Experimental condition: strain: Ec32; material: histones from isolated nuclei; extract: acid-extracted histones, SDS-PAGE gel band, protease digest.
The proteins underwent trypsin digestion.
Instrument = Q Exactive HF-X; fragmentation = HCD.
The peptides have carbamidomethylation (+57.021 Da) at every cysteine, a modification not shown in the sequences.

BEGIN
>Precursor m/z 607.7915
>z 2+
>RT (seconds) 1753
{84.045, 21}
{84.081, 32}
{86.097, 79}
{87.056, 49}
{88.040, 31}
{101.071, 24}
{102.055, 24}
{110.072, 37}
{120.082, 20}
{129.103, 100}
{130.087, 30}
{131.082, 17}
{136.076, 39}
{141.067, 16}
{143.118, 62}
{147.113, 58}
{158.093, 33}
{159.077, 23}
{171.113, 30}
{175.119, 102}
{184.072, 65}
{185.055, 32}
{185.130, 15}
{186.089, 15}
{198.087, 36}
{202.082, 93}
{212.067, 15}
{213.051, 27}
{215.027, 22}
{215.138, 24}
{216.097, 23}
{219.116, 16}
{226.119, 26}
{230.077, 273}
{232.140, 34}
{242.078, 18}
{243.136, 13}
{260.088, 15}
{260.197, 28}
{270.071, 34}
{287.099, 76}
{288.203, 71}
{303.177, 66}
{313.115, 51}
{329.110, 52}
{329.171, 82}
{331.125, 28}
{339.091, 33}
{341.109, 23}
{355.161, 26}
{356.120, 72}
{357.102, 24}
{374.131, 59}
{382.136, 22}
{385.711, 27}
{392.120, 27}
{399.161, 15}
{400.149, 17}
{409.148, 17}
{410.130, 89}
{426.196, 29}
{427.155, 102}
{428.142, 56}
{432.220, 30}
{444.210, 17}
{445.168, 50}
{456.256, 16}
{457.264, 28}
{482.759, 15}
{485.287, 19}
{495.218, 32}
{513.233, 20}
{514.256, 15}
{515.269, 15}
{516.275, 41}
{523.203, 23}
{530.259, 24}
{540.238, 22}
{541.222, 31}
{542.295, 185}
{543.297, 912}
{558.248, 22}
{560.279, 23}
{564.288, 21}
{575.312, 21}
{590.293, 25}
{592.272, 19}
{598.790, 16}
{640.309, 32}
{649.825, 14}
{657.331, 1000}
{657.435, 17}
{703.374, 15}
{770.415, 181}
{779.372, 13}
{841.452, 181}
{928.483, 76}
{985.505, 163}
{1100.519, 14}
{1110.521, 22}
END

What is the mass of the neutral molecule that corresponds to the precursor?
1213.568 Da, where the mass equals 2 times (m/z − 1.00728).

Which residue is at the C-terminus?
R (arginine).

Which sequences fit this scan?
NDGSALPQEAGR
Match confidence: 0.99
Also possible: none found

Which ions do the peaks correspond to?
ion	m/z
immonium E-H2O	84.045
immonium L/I	86.097
a1	87.056
immonium D	88.040
immonium Q	101.071
immonium E	102.055
internal SA-CO	131.082
internal SA-H2O	141.067
y1-NH3	158.093
internal SA	159.077
y1	175.119
internal AL	185.130
internal GSA-H2O	198.087
a2	202.082
b2-H2O	212.067
b2-NH3	213.051
internal GSA	216.097
internal PQ	226.119
b2	230.077
y2	232.140
internal DGS-H2O	242.078
internal DGS	260.088
b3-NH3	270.071
b3	287.099
y3	303.177
y6(2+)	329.171
internal DGSA	331.125
internal PQE	355.161
b4-H2O	356.120
b4-NH3	357.102
b4	374.131
y7(2+)	385.711
internal PQEA	426.196
b5-H2O	427.155
b5-NH3	428.142
y4	432.220
b5	445.168
a6	530.259
b6-H2O	540.238
b6-NH3	541.222
b6	558.248
y5	560.279
precursor-H2O(2+)	598.790
y6-NH3	640.309
y6	657.331
y7	770.415
y8	841.452
y9	928.483
y10	985.505